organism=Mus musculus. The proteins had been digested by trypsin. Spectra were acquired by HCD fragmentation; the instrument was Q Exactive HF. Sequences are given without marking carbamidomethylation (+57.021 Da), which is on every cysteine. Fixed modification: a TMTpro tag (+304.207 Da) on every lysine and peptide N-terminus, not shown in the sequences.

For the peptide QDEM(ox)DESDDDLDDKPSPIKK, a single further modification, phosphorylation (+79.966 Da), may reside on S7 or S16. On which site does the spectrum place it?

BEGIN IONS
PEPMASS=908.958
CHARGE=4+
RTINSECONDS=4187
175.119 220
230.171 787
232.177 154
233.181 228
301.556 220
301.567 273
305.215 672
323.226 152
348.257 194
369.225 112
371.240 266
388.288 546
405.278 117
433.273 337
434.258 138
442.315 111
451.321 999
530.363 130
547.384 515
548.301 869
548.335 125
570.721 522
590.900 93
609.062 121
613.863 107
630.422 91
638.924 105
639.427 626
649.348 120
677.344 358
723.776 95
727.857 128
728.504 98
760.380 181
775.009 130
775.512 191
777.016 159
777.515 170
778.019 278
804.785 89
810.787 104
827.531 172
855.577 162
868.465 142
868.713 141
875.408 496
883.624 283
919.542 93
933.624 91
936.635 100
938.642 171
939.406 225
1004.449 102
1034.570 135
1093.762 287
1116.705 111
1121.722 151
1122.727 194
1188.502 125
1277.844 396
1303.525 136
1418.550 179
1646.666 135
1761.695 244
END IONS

The answer is S7, corresponding to QDEM(ox)DES(ph)DDDLDDKPSPIKK. Supporting ion data: y7+++ at 570.721, y6++ at 639.427 and y6 at 1277.844. Fit: S7, not S16.

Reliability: 99%
Fragment ions: tag ion 305.215 | a1 405.278 | b1 433.273 | y2++ 442.315 | y1 451.321 | KP internal 530.363 | y4++ 547.384 | b2 548.301 | DK internal 548.335 | y7+++ 570.721 | y5++ 590.900 | y8+++ 609.062 | y6-H2O++ 630.422 | y6++ 639.427 | a3 649.348 | b3 677.344 | b4-CH4SO 760.380 | PSPIK internal 827.531 | y7++ 855.577 | b5-CH4SO 875.408 | y2 883.624 | b5 939.406 | b6-CH4SO 1004.449 | y4 1093.762 | y6 1277.844